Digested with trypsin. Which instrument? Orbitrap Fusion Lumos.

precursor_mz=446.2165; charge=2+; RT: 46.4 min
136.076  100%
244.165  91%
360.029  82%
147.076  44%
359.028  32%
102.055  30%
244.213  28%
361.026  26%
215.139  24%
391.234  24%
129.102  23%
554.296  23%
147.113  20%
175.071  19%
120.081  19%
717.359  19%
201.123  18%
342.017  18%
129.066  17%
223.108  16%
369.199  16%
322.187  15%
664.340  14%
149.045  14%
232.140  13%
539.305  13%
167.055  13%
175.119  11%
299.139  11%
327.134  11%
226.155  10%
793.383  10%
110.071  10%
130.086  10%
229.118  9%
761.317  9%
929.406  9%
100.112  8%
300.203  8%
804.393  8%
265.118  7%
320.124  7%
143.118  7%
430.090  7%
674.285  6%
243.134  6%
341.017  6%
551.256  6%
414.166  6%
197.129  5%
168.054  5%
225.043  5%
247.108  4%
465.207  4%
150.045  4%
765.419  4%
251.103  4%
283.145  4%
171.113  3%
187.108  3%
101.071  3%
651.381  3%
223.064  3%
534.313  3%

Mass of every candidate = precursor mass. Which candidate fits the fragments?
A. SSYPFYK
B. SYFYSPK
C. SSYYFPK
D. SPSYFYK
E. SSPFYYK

Answer C: SSYYFPK.

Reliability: 0.99
What each peak is: Imm-F 120.081, y1-H2O 129.102, y1-NH3 130.086, Imm-Y 136.076, a2 147.076, y1 147.113, b2 175.071, y2-H2O 226.155, y2 244.165, b3-H2O 320.124, y3 391.234, internal-SYY 414.166, y4 554.296, y5 717.359, y6 804.393